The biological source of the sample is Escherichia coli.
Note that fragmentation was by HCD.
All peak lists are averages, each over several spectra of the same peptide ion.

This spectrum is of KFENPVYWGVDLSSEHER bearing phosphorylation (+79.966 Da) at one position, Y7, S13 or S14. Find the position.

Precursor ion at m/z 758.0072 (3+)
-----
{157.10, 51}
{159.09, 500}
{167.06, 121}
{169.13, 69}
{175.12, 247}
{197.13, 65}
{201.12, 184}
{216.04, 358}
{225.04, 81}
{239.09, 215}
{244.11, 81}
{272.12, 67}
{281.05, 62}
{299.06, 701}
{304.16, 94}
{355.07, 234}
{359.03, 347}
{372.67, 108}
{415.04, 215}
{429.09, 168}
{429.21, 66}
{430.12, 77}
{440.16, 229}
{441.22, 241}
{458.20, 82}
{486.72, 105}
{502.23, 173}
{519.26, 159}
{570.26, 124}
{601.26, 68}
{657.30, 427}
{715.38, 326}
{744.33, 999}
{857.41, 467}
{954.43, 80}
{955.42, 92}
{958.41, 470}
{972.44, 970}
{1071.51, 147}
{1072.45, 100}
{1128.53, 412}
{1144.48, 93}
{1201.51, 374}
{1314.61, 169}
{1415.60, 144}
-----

When tested against y6+ at 744.33, b7+ at 958.41 and y8+ at 972.44, the placement at Y7 holds and the placement at S13 does not. The site that agrees with y6+ at 744.33, b7+ at 958.41 and y8+ at 972.44 is Y7 and not S14. The modification is on Y7: KFENPVY[+79.9663]WGVDLSSEHER.

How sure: 99%
Fragment matches: 744.33 [y6+], 972.44 [y8+], 159.09 [immonium W], 958.41 [b7+], 857.41 [y7+], 657.30 [y5+], 1128.53 [y10+], 1201.51 [b9+], 216.04 [immonium Y(ph)], 715.38 [b6+], 175.12 [y1+], 441.22 [y3+], 440.16 [PVY[+79.9663] internal], 201.12 [LS internal], 502.23 [b4-NH3+], 1314.61 [y11+], 519.26 [b4+], 1071.51 [y9+], 1415.60 [b11+], 570.26 [y4+], 372.67 [y6++], 486.72 [y8++], 1072.45 [y17++], 304.16 [y2+], 1144.48 [b8+], 955.42 [y8-NH3+], 458.20 [WGVD internal], 244.11 [WG internal], 954.43 [y8-H2O+], 430.12 [Y[+79.9663]W internal], 169.13 [PV-CO internal], 601.26 [b9++], 272.12 [GVD internal], 429.21 [y7++], 197.13 [PV internal], 157.10 [GV internal]